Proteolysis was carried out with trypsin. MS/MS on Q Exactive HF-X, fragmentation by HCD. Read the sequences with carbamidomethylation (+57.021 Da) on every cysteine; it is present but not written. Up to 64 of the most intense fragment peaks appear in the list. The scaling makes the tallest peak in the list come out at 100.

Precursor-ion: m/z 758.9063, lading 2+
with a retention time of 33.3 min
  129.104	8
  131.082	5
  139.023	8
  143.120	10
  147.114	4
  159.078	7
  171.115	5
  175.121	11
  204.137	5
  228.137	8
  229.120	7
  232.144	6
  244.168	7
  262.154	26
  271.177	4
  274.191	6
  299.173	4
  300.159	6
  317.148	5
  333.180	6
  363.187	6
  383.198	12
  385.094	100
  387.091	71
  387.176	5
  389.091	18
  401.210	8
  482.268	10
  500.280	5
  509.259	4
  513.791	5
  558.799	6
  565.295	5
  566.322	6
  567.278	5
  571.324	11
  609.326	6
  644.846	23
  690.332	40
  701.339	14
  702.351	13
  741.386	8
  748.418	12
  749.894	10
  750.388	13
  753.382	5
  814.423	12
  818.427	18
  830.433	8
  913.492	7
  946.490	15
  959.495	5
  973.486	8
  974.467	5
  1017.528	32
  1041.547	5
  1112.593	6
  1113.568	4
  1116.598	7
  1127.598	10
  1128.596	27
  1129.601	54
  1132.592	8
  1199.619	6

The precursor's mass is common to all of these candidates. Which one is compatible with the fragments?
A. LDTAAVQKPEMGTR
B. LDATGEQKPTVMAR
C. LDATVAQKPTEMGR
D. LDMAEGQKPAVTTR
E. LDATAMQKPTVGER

Option C, LDATVAQKPTEMGR. Compare the matched b and y ions: 10 for A, 9 for B, 15 for C, 4 for D and 9 for E.

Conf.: 0.99
Peak labels: y1 175.121, b2 229.120, y2 232.144, int VAQ 299.173, b3 300.159, y3 363.187, b4-H2O 383.198, b4 401.210, b5-H2O 482.268, b5 500.280, y10++ 558.799, y11++ 609.326, y12++ 644.846, y6 690.332, prec-H2O++ 749.894, prec-NH3++ 750.388, y7 818.427, y8 946.490, y9 1017.528, y10 1116.598